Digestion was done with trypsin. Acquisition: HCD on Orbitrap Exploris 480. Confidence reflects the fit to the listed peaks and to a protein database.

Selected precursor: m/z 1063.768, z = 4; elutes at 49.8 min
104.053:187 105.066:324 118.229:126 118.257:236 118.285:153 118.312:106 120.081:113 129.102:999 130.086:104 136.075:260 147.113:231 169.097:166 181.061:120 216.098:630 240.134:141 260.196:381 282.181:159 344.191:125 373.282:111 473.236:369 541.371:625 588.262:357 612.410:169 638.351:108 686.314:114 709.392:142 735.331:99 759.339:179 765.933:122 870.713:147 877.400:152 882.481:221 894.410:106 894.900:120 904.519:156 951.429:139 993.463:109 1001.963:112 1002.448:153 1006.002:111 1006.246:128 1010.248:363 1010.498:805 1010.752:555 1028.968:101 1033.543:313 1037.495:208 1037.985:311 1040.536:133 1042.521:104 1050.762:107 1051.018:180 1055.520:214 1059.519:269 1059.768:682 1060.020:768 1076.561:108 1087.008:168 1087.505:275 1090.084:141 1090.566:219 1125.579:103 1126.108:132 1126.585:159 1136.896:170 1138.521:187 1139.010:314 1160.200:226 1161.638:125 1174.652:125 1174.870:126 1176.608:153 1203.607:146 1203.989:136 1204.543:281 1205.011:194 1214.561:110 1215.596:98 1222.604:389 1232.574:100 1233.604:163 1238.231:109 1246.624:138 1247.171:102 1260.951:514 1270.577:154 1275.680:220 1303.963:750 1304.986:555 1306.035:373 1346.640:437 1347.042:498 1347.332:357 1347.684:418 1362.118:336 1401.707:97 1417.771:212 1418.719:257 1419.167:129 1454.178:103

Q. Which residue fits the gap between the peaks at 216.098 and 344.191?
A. Measured gap 128.093 versus residue mass 128.095: a match to lysine (K).

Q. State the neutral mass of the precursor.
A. Neutral mass: 4251.043 Da; formula: (m/z − 1.00728) × 4.

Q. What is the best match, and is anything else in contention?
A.
1. SQKEDGSIFNRGMSSYNTAVCMMALLAANKEEYAPAILK	99%

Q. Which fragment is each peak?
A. 104.053 -> immonium M, 120.081 -> immonium F, 129.102 -> y1-H2O, 130.086 -> y1-NH3, 136.075 -> immonium Y, 147.113 -> y1, 216.098 -> b2, 240.134 -> APA internal, 260.196 -> y2, 282.181 -> PAI internal, 344.191 -> b3, 373.282 -> y3, 473.236 -> b4, 541.371 -> y5, 588.262 -> b5, 612.410 -> y6, 638.351 -> y11(2+), 709.392 -> y13(2+), 759.339 -> b21(3+), 765.933 -> y14(2+), 894.410 -> b16(2+), 904.519 -> y8, 951.429 -> b17(2+), 1001.963 -> b18(2+), 1028.968 -> b19-NH3(2+), 1033.543 -> y9, 1040.536 -> y19(2+), 1059.519 -> precursor-NH3(4+), 1059.768 -> precursor-NH3(4+)+i, 1060.020 -> precursor-NH3(4+)+2i, 1087.008 -> b20(2+), 1087.505 -> b20(2+)+i, 1090.084 -> y20(2+), 1125.579 -> y21(2+), 1138.521 -> b21(2+), 1161.638 -> y10, 1275.680 -> y11, 1401.707 -> y26(2+), 1417.771 -> y13

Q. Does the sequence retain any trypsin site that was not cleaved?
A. 3 skipped, after K3, R11 and K30.